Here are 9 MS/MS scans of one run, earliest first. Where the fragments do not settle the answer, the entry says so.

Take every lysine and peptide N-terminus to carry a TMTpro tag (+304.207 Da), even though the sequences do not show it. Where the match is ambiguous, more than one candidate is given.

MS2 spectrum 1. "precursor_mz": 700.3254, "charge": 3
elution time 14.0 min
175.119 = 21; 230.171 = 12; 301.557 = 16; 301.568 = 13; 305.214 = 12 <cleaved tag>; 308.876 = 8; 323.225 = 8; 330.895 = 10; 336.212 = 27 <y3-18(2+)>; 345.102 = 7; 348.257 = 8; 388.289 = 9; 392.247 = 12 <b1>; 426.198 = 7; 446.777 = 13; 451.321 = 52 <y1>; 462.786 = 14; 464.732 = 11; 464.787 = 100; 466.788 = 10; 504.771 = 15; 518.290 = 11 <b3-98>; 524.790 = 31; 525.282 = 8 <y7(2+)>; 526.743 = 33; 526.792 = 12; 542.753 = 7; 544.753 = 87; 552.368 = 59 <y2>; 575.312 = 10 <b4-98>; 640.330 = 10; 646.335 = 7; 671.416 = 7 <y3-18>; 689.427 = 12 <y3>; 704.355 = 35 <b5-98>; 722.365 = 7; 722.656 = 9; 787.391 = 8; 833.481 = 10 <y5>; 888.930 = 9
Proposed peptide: SGS(+79.97)GEM(+15.99)TSEGSHTK
Chance of being right: 80%
Competing matches: SGSGEM(+15.99)T(+79.97)SEGSHTK (prob. 15%)

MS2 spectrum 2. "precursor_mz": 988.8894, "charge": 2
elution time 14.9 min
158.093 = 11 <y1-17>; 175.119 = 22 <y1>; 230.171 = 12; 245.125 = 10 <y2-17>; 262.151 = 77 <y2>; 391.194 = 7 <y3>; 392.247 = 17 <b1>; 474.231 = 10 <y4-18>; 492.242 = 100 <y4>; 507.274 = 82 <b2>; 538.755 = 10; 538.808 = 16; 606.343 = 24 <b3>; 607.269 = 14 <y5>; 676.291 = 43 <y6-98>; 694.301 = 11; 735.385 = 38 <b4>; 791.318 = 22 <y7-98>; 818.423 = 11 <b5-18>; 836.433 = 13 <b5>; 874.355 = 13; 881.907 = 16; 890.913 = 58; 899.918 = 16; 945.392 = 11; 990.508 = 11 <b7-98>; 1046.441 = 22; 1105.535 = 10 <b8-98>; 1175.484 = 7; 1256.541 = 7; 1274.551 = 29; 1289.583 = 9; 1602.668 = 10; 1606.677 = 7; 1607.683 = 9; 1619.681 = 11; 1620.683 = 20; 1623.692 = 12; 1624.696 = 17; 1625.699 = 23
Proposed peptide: SDVETAT(+79.97)DS(+79.97)DTESR
Chance of being right: 95%

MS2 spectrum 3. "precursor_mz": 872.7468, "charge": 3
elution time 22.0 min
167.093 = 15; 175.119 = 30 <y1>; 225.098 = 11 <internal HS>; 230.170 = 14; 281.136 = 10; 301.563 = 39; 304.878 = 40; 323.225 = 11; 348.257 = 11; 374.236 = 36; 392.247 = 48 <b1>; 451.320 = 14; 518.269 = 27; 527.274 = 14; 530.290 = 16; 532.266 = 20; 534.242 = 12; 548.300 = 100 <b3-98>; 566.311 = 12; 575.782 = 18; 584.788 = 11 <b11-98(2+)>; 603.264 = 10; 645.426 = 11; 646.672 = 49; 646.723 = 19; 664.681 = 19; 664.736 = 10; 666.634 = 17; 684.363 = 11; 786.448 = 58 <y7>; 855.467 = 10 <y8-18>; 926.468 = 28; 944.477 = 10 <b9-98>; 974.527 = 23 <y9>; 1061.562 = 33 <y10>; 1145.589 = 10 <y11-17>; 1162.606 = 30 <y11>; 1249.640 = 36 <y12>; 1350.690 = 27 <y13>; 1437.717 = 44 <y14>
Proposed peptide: SSS(+79.97)PGAGGGHSTSTSTSPATTLQR
Chance of being right: 80%
Competing matches: SS(+79.97)SPGAGGGHSTSTSTSPATTLQR (prob. 5%)

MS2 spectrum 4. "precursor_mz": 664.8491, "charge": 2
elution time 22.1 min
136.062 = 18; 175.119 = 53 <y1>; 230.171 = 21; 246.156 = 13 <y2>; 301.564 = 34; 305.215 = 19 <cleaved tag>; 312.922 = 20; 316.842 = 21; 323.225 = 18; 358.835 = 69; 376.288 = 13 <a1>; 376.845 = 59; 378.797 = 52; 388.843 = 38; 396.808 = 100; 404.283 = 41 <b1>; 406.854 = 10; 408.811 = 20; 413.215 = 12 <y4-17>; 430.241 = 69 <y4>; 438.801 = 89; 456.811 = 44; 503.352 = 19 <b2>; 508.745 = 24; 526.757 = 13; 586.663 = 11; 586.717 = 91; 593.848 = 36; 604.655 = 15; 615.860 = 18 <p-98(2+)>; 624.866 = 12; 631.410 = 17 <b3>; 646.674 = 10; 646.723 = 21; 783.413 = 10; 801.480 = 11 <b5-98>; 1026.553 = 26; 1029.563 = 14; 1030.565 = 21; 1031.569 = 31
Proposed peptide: VVQTS(+79.97)PSAR
Chance of being right: 90%
Competing matches: VVQT(+79.97)SPSAR (prob. 10%)

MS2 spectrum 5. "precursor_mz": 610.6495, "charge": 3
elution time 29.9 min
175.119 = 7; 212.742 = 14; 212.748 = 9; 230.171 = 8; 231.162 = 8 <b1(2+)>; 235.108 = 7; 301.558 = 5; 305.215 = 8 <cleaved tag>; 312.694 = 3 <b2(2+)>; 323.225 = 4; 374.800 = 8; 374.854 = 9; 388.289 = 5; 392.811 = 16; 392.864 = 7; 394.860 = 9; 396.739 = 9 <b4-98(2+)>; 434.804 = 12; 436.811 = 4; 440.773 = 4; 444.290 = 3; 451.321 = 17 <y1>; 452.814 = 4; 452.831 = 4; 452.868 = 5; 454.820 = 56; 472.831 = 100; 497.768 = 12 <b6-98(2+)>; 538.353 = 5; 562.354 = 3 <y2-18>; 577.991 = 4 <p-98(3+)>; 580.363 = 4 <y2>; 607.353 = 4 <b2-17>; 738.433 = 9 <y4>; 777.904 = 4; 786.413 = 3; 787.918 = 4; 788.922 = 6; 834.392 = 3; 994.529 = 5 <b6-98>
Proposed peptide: RYVS(+79.97)SDGTEK
Chance of being right: 90%
Competing matches: RYVSS(+79.97)DGTEK (prob. 5%)

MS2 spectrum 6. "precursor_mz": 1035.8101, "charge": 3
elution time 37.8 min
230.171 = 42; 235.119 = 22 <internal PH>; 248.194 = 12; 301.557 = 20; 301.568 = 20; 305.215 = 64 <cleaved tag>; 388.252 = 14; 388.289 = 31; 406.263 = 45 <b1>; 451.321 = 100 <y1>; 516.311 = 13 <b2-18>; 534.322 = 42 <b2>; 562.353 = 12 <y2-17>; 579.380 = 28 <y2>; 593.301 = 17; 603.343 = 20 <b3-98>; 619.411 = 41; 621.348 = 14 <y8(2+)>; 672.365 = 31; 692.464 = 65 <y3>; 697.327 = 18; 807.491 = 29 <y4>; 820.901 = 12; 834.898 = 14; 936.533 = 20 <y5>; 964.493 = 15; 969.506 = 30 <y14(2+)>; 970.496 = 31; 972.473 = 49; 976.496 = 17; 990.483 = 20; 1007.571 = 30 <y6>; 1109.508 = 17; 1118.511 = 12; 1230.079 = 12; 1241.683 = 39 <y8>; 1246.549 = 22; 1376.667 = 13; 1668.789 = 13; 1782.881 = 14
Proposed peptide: TQS(+79.97)S(+79.97)GQDGRPQEEPHAEDLQK
Chance of being right: 98%

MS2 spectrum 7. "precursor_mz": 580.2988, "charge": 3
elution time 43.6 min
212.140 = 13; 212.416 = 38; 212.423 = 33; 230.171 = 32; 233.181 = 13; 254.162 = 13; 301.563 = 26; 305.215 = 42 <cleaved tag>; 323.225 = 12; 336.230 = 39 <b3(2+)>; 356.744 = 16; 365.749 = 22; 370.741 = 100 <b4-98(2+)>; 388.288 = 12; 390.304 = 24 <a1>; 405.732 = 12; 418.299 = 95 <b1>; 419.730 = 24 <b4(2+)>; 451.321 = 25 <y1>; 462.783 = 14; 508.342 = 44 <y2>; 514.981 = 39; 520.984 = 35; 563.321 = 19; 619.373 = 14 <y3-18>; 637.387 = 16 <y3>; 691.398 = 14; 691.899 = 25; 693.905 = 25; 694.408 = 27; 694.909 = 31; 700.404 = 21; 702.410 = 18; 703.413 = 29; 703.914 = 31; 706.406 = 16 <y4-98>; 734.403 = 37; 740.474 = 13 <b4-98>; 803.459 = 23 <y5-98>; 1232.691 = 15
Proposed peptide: LPRS(+79.97)PS(+79.97)EGK
Chance of being right: 99%

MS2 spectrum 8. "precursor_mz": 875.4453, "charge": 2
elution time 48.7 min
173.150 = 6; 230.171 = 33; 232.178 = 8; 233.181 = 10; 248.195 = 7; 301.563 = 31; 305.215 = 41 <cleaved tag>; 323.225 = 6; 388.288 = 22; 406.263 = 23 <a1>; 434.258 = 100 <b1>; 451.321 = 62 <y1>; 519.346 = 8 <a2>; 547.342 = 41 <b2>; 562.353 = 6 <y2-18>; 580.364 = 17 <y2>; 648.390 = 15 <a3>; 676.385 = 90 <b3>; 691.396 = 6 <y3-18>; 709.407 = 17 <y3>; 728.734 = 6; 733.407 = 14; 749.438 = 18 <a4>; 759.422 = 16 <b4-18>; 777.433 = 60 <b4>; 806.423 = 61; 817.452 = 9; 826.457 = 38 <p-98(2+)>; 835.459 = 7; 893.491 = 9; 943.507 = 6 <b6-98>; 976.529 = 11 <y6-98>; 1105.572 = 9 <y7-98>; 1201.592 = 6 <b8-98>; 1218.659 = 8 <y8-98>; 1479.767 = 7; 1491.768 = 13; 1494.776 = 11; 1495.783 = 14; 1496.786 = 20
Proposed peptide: ELETPS(+79.97)EEK
Chance of being right: 85%
Competing matches: ELET(+79.97)PSEEK (prob. 15%)

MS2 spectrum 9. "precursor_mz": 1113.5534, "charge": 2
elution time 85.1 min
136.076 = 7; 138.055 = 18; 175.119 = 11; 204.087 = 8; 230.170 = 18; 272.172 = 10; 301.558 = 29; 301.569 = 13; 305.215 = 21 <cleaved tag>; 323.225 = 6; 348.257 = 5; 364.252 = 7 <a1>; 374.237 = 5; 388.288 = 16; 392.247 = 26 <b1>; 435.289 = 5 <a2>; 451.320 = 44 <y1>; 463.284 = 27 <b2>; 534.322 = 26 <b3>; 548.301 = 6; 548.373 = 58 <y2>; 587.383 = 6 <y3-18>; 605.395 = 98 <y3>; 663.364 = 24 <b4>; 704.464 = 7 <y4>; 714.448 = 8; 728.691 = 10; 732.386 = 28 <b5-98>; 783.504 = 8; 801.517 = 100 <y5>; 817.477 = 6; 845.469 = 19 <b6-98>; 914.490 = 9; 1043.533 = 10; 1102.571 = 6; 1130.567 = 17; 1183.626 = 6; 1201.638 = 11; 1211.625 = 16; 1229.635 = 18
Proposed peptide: SAAES(+79.97)IS(+79.97)ESVPVGPK
Chance of being right: 45%
Competing matches: SAAES(+79.97)ISES(+79.97)VPVGPK (prob. 45%); SAAESIS(+79.97)ES(+79.97)VPVGPK (prob. 10%)

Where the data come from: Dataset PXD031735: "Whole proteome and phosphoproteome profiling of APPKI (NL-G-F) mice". Species: Mus musculus. Sample details: material: brain. Peptides were generated by digestion with trypsin. Acquisition: HCD on Q Exactive HF.